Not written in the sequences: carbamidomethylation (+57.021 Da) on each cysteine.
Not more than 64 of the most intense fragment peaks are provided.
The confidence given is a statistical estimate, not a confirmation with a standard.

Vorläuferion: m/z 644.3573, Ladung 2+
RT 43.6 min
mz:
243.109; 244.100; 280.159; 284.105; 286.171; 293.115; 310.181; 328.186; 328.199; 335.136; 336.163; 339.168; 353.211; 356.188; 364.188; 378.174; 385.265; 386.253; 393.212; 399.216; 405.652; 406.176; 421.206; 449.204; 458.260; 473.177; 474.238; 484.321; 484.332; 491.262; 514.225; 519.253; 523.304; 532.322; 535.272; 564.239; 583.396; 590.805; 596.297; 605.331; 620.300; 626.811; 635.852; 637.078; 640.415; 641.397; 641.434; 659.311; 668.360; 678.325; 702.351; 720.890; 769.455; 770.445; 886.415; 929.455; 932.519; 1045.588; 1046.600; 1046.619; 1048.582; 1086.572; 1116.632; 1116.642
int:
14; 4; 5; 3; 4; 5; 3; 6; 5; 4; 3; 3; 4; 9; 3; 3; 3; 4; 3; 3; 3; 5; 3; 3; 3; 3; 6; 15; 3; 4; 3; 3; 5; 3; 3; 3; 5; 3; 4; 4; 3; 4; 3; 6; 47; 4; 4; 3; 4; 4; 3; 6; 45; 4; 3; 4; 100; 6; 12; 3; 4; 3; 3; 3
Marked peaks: y4 (484.32), y5 (583.40), y6 (640.42), y7 (769.46), y8 (932.52), y9 (1045.59), y9(2+) (523.30), y10 (1116.64), b3 (243.11), b4 (356.19), b5 (519.25), b4-NH3 (339.17), b9-NH3 (886.42), a4 (328.20), a5 (491.26), precursor-NH3(2+) (635.85), internal YE (293.12), internal YEGV (449.20)
Best match: GNAIYEGVVLPR, high, 99%
Mods: none | Theoretical neutral mass: 1286.6983 Da | Explained intensity: 61% | Backbone bonds with an ion: 7 of 11 | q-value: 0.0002 | Source protein: Glutamyl-tRNA(Gln) amidotransferase subunit D (gatD, A0ABY6HUC2) | Location: 38-49 | Stretches of unproven order: G1-N2, V9-R12

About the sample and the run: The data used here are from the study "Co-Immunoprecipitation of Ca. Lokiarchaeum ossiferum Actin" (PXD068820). The biological material was derived from Candidatus Lokiarchaeum ossiferum. Experimental condition: material: formaldehyde-crosslinked cell lysate; treatment: anti-Lokiactin antibody pull-down; extract: immunoprecipitation, on-bead digest. Digest: trypsin. These spectra were measured on timsTOF HT.